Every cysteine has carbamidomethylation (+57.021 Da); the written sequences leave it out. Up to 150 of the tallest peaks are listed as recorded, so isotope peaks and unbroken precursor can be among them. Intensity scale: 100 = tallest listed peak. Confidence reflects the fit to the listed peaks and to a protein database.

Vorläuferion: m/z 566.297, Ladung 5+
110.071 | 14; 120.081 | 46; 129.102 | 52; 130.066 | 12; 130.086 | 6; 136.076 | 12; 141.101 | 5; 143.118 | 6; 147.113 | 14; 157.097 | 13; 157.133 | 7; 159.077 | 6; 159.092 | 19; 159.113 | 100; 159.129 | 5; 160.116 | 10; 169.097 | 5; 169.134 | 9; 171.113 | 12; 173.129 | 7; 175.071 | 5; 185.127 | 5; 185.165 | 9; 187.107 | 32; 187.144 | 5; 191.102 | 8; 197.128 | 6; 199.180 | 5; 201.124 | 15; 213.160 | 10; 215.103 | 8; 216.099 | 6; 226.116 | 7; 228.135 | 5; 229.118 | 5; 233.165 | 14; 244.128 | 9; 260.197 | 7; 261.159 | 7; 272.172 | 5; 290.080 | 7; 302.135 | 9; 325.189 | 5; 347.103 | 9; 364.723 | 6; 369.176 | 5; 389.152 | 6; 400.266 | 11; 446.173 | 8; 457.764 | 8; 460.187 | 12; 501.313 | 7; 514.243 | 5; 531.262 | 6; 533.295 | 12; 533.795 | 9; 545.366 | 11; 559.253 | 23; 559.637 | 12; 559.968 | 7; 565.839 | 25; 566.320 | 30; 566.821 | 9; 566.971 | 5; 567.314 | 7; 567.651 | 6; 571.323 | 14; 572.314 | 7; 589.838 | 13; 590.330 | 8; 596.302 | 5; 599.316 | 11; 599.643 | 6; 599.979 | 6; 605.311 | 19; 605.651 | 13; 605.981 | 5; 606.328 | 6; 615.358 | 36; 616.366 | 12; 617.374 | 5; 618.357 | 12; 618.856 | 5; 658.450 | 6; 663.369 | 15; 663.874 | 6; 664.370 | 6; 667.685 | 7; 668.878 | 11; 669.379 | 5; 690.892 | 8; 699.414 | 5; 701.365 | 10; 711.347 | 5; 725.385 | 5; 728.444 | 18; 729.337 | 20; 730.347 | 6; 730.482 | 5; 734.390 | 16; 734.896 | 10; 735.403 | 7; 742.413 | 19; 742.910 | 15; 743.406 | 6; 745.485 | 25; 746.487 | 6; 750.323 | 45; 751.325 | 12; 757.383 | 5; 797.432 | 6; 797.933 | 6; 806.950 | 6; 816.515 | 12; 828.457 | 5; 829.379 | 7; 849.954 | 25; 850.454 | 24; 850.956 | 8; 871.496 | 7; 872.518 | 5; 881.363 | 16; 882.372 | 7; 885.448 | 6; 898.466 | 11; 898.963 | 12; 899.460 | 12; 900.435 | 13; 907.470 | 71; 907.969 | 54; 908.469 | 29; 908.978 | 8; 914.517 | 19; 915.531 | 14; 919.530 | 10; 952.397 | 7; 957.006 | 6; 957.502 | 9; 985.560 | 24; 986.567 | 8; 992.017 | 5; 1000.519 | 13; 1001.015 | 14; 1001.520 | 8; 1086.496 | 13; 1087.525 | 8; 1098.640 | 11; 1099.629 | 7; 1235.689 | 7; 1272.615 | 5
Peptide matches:
* LGCEVLGVSVDSQFTHLAWINTPRK (firm)
Formula: C126H199N35O37S; Theoretical neutral mass: 2826.4487 Da; Explained intensity: 46%; Backbone bonds with an ion: 18 of 24; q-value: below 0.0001; Measured neutral mass: 2826.449 Da; Order taken from the database: L1-G2, C3-E4, L6-V8, S12-Q13, P23-R24
Peak labels:
907.470	y15^2
907.969	y15^2 13C
129.102	y1-18
120.081	immonium F
615.358	y5
908.469	y15^2 13C2
849.954	y14^2
985.560	y8
850.454	y14^2 13C
559.253	b5
914.517	y7
159.092	immonium W
742.413	y12^2
605.311	y15^3
728.444	y6
742.910	y12^2 13C
1001.015	y17^2 13C
147.113	y1
110.071	immonium H
1000.519	y17^2
616.366	y5 13C
171.113	b2
618.357	y10^2
460.187	b4
899.460	y15-18^2 13C2
898.963	y15-18^2 13C
400.266	y3
898.466	y15-18^2
668.878	y11^2
1098.640	y9
347.103	internal GCE
302.135	internal SVD
957.502	y16^2 13C
244.128	internal GVS
850.956	y14^2 13C2
908.978	y15^2 13C3
986.567	y8 13C
457.764	y7^2
1001.520	y17^2 13C2
446.173	internal GCEV
501.313	y4
1235.689	y10
143.118	a2
389.152	internal CEV
797.432	y13-18^2
743.406	y12^2 13C2
957.006	y16^2
130.086	y1-17
364.723	y6^2
797.933	y13-18^2 13C
531.262	a5
711.347	b7-18
618.856	y10^2 13C
617.374	y5 13C2
514.243	internal QFTH
669.379	y11^2 13C
Further peaks fit a co-eluting peptide: RMFEGEMASLTAILK, 3+, precursor 566.30. Ions: y2 260.197, y5 545.366, y6 658.450, y7 745.485, b6 750.323, y8 816.515, b7 881.363, b8 952.397

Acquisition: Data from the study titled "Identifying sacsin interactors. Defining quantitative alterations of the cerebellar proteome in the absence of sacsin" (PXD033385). Species in the dataset: Homo sapiens and Mus musculus. Digestion enzyme: trypsin. Spectra were acquired by HCD fragmentation.